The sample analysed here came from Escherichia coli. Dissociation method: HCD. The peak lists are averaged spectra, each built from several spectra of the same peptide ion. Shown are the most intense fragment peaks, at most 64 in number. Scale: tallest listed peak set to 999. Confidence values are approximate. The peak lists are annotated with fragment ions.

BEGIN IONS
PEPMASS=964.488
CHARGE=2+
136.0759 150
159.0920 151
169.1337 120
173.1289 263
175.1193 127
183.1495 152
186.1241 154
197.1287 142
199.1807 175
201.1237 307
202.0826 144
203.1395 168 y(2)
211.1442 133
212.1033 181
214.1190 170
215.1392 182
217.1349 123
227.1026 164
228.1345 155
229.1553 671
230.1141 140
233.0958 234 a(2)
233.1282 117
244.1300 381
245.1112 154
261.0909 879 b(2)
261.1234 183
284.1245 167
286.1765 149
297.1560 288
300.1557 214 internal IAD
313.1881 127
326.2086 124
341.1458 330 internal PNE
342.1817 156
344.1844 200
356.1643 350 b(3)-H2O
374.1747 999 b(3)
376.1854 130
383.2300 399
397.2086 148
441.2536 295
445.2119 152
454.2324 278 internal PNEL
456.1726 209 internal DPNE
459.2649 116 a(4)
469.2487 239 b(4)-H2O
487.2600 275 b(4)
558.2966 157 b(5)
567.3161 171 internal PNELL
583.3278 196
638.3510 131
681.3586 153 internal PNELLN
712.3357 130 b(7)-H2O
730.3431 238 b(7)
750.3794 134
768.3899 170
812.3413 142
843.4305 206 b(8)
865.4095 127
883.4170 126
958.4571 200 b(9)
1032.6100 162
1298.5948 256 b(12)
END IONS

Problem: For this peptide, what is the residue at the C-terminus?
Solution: Residue: alanine (A).

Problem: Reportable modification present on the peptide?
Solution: No modifications to list.

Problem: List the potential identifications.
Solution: {"EMLIADGIDPNELLNSLA": 0.99}

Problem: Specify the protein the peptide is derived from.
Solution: DNA-binding protein H-NS (hns, P0ACF8), residues 63 to 80.

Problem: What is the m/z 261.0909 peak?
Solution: m/z 261.0909 corresponds to b(2), i.e. the first 2 residues (EM), charge 1+.